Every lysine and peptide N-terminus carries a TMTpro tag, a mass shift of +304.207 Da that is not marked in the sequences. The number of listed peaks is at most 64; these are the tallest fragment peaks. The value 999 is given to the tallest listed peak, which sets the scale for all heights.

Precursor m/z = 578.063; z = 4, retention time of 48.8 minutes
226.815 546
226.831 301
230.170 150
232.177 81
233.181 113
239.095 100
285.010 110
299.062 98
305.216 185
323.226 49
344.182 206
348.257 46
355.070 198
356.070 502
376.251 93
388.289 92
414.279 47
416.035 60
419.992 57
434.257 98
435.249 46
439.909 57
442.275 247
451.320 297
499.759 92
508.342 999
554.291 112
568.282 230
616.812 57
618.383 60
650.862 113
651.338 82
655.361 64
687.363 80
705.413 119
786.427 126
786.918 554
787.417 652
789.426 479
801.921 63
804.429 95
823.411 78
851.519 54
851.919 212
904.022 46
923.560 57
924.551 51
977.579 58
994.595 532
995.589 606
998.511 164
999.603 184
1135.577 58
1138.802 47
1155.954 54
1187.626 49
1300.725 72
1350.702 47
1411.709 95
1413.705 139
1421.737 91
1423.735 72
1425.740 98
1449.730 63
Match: HMNPVDHPLGGGEGVGK
How sure: 98%
Other contenders: none close
Modified residues: only the fixed ones; Chemical formula: C88[13C]14H163N25[15N]4O29S; Bonds covered: 9 of 16; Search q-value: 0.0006; Protein match: Large ribosomal subunit protein uL2 (rplB, Q6MJ17); Taxon: Bdellovibrio bacteriovorus; Precursor neutral mass: 2308.223 Da; Termini: one end was not made by the enzyme; Stretches of unproven order: M2-N3, P4-D6, L9-E13
Labelled peaks:
m/z 305.216: cleaved tag
m/z 344.182: b3^2+
m/z 414.279: a1
m/z 442.275: b1
m/z 451.320: y1
m/z 499.759: b6^2+
m/z 508.342: y2
m/z 568.282: b7^2+
m/z 616.812: b8^2+
m/z 687.363: b3
m/z 823.411: b13^2+
m/z 851.919: b14^2+
m/z 998.511: b6
m/z 1135.577: b7

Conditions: The peptides come from proteins digested with trypsin. What were the spectra measured on? Orbitrap Fusion Lumos.